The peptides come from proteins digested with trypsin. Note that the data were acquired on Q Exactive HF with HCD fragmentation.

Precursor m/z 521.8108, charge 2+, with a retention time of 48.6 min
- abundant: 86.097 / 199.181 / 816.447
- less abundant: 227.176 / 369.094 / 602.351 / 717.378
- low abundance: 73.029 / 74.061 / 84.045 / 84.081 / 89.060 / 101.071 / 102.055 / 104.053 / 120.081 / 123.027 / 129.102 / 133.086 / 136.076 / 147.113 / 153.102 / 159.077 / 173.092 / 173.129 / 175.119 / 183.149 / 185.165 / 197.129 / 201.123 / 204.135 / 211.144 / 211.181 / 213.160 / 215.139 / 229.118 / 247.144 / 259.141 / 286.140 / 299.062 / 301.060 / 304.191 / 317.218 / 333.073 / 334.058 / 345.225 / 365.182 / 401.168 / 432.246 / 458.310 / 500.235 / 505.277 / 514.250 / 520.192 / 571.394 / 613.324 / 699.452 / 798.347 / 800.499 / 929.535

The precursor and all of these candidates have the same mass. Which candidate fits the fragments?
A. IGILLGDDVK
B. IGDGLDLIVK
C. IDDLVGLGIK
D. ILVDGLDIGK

D
Series b and y, matched ions: 2 for A, 3 for B, 5 for C and 9 for D.

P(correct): 0.99
What each peak is: 147.113 (y1 +K); 204.135 (y2 +G); 317.218 (y3 +I); 432.246 (y4 +D); 602.351 (y6 +GL); 717.378 (y7 +D); 816.447 (y8 +V); 929.535 (y9 +L); 227.176 (b2 +IL); 129.102 (y1-H2O); 199.181 (a2); 185.165 (internal LV-CO); 201.123 (internal LD-CO); 213.160 (internal LV); 229.118 (internal LD); 286.140 (internal DGL); 401.168 (internal DGLD); 84.081 (imm. K-NH3); 86.097 (imm. L/I)